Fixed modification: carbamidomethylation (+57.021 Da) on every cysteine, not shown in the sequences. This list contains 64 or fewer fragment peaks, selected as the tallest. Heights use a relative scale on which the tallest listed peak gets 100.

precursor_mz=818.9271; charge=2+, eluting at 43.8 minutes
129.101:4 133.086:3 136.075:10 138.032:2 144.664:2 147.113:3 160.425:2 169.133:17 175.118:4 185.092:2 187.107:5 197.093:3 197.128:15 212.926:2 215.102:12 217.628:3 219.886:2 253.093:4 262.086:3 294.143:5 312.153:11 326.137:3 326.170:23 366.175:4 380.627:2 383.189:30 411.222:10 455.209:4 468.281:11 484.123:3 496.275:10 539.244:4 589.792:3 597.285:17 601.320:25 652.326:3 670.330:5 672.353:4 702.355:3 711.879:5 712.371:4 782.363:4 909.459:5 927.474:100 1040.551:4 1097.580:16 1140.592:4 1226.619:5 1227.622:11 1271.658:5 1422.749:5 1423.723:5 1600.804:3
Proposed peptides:
* [+26.0157]-TSPVEGLPGTAPDLEK (0.90)
PTMs: an acetaldehyde adduct on the N-terminus; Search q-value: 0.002; Protein match: Plasma membrane calcium-transporting ATPase 2 (Atp2b2, Q9R0K7); Taxon: Mus musculus
Fragment annotation:
129.101 4 y1-18
133.086 3 unassigned
136.075 10 unassigned
138.032 2 unassigned
144.664 2 unassigned
147.113 3 y1
160.425 2 unassigned
169.133 17 internal PV-28
175.118 4 unassigned
185.092 2 internal SP
187.107 5 a2
197.093 3 b2-18
197.128 15 internal PV
212.926 2 unassigned
215.102 12 b2
217.628 3 unassigned
219.886 2 unassigned
253.093 4 unassigned
262.086 3 unassigned
294.143 5 b3-18
312.153 11 b3
326.137 3 unassigned
326.170 23 internal PVE
366.175 4 unassigned
380.627 2 unassigned
383.189 30 internal PVEG
411.222 10 b4
455.209 4 internal PDLE
468.281 11 unassigned
484.123 3 unassigned
496.275 10 internal PVEGL
539.244 4 internal PGTAPD
589.792 3 unassigned
597.285 17 b6
601.320 25 y5
652.326 3 unassigned
670.330 5 unassigned
672.353 4 y6
702.355 3 unassigned
711.879 5 y14^2+
712.371 4 unassigned
782.363 4 unassigned
909.459 5 y9-18
927.474 100 y9
1040.551 4 y10
1097.580 16 y11
1140.592 4 unassigned
1226.619 5 y12
1227.622 11 unassigned
1271.658 5 unassigned
1422.749 5 y14
1423.723 5 unassigned
1600.804 3 unassigned

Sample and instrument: Sample organism: Mus musculus. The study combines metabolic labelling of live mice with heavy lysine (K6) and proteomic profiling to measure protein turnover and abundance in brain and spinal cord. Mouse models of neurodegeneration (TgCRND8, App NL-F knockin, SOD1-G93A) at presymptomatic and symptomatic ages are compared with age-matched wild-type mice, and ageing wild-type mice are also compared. Experimental condition: medium: heavy lysine (13C6-lysine) diet. Digestion enzyme: trypsin. The instrument in this experiment was Q Exactive; ions were fragmented by HCD.